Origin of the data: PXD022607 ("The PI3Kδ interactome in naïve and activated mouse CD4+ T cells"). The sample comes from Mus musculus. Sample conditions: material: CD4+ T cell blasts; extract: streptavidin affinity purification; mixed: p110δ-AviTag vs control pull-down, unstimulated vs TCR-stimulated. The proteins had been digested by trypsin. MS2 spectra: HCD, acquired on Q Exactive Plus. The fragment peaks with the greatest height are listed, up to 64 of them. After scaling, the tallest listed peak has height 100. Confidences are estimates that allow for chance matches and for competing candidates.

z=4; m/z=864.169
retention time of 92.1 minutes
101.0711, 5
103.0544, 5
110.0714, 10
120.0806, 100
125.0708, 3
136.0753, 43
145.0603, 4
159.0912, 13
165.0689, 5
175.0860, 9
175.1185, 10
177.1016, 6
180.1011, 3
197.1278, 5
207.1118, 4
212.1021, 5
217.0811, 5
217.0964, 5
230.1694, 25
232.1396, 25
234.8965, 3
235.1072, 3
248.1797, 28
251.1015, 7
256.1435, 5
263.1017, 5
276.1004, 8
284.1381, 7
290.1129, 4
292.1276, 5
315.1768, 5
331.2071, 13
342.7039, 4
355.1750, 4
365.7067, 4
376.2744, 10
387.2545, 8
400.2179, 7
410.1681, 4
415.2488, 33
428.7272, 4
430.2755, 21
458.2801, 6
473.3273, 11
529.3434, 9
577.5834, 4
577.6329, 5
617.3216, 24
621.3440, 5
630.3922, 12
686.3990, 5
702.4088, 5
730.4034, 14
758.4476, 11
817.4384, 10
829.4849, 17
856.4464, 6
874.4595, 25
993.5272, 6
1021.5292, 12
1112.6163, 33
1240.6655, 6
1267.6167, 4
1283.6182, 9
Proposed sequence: (tmt)-GQW(ox)LSGFFDYGSFSEIM(ox)QPWAQTVVVGR (confidence 0.75)
Observed mass: 3452.647 Da
Fragment ions: 101.0711 [immonium Q], 120.0806 [immonium F], 136.0753 [immonium Y], 145.0603 [internal SG], 159.0912 [immonium W], 175.1185 [y1], 207.1118 [internal SF-CO], 217.0811 [internal SE], 217.0964 [internal SF-H2O], 230.1694 [cleaved tag], 232.1396 [y2], 235.1072 [internal SF], 256.1435 [internal PW-CO], 263.1017 [internal FD], 276.1004 [internal M(ox)Q], 284.1381 [internal PW], 292.1276 [internal SGF], 331.2071 [y3], 355.1750 [internal PWA], 387.2545 [a2], 400.2179 [internal AQTV], 410.1681 [internal FFD], 415.2488 [b2], 430.2755 [y4], 529.3434 [y5], 617.3216 [b3], 630.3922 [y6], 702.4088 [a4], 730.4034 [b4], 758.4476 [y7], 817.4384 [b5], 829.4849 [y8], 856.4464 [b6-H2O], 874.4595 [b6], 993.5272 [a7], 1021.5292 [b7], 1112.6163 [y10], 1240.6655 [y11], 1283.6182 [b9]